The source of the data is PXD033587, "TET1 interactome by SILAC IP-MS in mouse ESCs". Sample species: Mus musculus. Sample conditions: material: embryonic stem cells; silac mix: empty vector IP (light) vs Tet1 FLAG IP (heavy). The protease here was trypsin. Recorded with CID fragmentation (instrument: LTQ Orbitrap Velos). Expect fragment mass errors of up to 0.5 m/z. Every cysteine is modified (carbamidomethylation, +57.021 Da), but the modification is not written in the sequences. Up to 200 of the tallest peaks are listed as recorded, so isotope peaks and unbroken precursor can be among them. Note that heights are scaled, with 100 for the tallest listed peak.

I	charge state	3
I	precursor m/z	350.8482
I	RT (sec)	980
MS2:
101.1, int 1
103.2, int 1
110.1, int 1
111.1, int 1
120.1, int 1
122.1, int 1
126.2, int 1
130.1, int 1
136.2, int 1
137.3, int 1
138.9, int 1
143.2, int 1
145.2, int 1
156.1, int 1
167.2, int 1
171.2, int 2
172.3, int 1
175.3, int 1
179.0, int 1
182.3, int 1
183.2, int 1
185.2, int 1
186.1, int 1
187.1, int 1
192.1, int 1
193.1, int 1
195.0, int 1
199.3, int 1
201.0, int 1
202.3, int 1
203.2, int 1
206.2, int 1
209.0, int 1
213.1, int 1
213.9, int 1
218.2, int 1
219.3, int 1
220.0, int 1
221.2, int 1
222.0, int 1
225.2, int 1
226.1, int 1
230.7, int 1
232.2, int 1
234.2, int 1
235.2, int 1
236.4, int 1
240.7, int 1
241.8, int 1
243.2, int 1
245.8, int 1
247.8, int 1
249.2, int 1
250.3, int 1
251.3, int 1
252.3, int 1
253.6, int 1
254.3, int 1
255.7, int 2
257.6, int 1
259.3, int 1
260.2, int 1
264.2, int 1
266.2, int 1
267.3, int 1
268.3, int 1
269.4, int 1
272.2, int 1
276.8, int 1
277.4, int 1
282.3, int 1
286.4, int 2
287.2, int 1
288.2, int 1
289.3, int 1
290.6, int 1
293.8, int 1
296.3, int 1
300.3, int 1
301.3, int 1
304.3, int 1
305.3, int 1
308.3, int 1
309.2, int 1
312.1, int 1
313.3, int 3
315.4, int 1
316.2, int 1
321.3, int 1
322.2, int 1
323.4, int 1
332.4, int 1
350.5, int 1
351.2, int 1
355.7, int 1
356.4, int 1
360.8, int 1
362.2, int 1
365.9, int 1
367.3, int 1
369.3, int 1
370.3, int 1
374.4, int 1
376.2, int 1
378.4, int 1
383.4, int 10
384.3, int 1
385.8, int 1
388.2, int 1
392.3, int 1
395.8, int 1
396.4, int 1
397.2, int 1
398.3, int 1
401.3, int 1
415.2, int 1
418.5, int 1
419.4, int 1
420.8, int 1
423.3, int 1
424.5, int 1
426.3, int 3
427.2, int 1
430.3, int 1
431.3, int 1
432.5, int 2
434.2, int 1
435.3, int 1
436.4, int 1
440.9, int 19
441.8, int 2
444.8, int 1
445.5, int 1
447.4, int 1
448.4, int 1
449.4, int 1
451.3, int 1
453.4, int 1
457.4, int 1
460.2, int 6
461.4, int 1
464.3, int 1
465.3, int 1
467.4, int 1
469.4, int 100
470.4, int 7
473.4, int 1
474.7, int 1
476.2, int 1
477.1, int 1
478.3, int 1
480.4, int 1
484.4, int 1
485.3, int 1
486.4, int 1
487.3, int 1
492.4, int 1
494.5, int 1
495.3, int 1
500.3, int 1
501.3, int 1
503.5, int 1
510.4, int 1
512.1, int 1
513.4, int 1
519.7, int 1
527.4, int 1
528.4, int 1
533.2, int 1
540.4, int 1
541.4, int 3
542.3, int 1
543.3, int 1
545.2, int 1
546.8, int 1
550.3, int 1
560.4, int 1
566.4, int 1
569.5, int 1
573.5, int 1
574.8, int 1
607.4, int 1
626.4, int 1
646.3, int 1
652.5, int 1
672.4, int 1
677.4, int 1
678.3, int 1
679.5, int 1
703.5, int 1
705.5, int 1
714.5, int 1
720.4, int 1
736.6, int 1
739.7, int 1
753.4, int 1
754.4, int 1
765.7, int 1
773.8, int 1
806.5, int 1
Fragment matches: {"469.4": "y8 2+", "440.9": "y7 2+", "383.4": "y6 2+", "460.2": "y8-H2O 2+", "541.4": "y4", "426.3": "y3", "171.2": "b2", "542.3": "y4 isotope", "427.2": "y3 isotope"}
Interpretation: LGDSHDLQR[Label:13C(6)15N(4)] - 99%
Mods: a heavy SILAC label on R9; Theoretical neutral mass: 1049.5129 Da; Intensity explained: 72%; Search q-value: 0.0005